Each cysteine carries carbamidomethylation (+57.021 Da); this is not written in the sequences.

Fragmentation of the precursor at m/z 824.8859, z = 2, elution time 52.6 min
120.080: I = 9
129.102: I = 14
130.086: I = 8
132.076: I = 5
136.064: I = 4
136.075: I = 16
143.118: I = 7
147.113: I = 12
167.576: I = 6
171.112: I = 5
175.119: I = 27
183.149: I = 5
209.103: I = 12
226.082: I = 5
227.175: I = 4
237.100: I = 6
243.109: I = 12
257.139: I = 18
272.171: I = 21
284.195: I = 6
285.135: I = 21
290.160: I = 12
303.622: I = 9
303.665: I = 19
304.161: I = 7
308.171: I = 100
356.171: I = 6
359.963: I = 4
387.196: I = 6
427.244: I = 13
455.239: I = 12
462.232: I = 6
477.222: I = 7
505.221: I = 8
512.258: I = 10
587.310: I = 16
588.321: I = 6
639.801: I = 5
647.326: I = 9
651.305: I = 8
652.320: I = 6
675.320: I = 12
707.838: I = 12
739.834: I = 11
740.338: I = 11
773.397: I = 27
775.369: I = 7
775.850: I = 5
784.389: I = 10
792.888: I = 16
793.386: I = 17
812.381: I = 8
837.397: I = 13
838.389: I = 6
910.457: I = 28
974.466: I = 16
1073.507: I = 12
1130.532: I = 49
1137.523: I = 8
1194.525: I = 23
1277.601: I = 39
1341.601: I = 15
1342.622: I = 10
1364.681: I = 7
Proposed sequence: VAHFGYHWSLM[+15.9949]ER (0.99)
Modified residues: oxidation on M11 | Precursor error: -2.7 ppm | Intensity explained: 71% | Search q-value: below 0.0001 | Precursor neutral mass: 1647.757 Da | Order not fixed by the main ion series: S9-M11
Peak assignments: 120.080 immonium F; 136.075 immonium Y; 143.118 a2+; 171.112 b2+; 175.119 y1+; 290.160 b3-H2O+; 304.161 y2+; 308.171 b3+; 356.171 int AHF; 387.196 y3-CH4SO+; 427.244 a4+; 455.239 b4+; 505.221 int HFGY; 512.258 b5+; 587.310 y5-CH4SO+; 647.326 a6+; 651.305 y5+; 675.320 b6+; 707.838 y11-CH4SO++; 739.834 y11++; 740.338 y11++ isotope; 773.397 y6-CH4SO+; 775.369 y12++; 784.389 a7+; 792.888 p-CH4SO++; 793.386 p-CH4SO++ isotope; 812.381 b7+; 837.397 y6+; 910.457 y7-CH4SO+; 974.466 y7+; 1073.507 y8-CH4SO+; 1130.532 y9-CH4SO+; 1137.523 y8+; 1194.525 y9+; 1277.601 y10-CH4SO+; 1341.601 y10+

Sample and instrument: Species listed for the study: Caenorhabditis elegans and Homo sapiens. The proteins were cleaved with trypsin. Run on Q Exactive HF, fragmented with HCD.